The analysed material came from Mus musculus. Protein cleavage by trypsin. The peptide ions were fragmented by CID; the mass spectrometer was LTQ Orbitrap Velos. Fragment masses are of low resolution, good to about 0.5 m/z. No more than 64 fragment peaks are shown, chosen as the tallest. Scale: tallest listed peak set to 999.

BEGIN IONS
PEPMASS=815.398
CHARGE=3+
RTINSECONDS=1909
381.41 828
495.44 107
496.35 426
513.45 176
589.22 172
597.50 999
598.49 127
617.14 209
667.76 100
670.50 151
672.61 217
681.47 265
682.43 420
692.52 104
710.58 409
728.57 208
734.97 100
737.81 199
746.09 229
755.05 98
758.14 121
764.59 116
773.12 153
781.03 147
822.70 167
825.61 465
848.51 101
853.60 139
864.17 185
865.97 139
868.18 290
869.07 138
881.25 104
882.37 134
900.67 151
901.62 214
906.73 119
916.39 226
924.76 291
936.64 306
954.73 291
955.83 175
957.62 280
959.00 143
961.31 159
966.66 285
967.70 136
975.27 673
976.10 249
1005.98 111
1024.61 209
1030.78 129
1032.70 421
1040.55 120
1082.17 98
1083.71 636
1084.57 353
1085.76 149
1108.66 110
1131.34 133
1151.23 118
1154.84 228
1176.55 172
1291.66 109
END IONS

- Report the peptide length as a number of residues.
  Number of residues: 21.

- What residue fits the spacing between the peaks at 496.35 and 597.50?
  The two peaks differ by 101.15; this matches threonine (T), residue mass 101.05.

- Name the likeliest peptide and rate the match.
  1. K(+8)ASAFNSWFENAEEDLTDPVR(+10) | 99%

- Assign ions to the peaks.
  381.41  y3
495.44  b5-H2O
496.35  y4
513.45  b5
589.22  b10++
597.50  y5
598.49  y5 isotope
672.61  b12-H2O++
681.47  b12++
692.52  y6-H2O
710.58  y6
746.09  b13++
773.12  y13++
825.61  y7
865.97  y14++
868.18  b15++
900.67  b8 or y15-H2O++
924.76  b16++
936.64  y8-H2O
954.73  y8
955.83  y8 isotope
975.27  b17++
1032.70  b18++
1083.71  y9
1084.57  y9 isotope
1154.84  y20++ or y10